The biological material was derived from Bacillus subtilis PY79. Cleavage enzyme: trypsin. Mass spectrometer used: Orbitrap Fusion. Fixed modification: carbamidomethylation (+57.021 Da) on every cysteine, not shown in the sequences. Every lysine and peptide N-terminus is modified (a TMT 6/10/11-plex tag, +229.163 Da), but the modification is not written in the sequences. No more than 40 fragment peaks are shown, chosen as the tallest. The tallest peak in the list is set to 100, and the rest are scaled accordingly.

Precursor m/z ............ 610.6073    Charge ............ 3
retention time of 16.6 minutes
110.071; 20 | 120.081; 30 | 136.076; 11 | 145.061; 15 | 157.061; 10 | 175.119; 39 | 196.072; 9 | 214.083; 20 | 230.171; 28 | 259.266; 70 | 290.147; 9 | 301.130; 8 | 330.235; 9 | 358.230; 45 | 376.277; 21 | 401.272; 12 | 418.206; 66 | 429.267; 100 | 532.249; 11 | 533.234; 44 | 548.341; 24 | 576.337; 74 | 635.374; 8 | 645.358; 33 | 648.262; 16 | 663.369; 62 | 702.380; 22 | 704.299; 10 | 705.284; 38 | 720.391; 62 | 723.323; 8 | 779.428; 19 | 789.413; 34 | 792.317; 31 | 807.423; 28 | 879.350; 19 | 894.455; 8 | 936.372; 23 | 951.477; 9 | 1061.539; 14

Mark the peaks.
175.119 is y1, 290.147 is y2, 418.206 is y3, 533.234 is y4, 648.262 is y5, 705.284 is y6, 792.317 is y7, 879.350 is y8, 936.372 is y9, 358.230 is b1, 429.267 is b2, 576.337 is b3, 663.369 is b4, 720.391 is b5, 807.423 is b6, 894.455 is b7, 951.477 is b8, 645.358 is b4-18, 702.380 is b5-18, 789.413 is b6-18, 330.235 is a1, 401.272 is a2, 548.341 is a3, 635.374 is a4, 779.428 is a6, 145.061 is internal SG, 120.081 is imm F, 230.171 is cleaved tag

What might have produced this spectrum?
QAFSGSSGSSGDN(deam)QDR
Match probability: 0.98
Competing matches: none found

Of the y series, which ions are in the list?
y1, y2, y3, y4, y5, y6, y7, y8 and y9.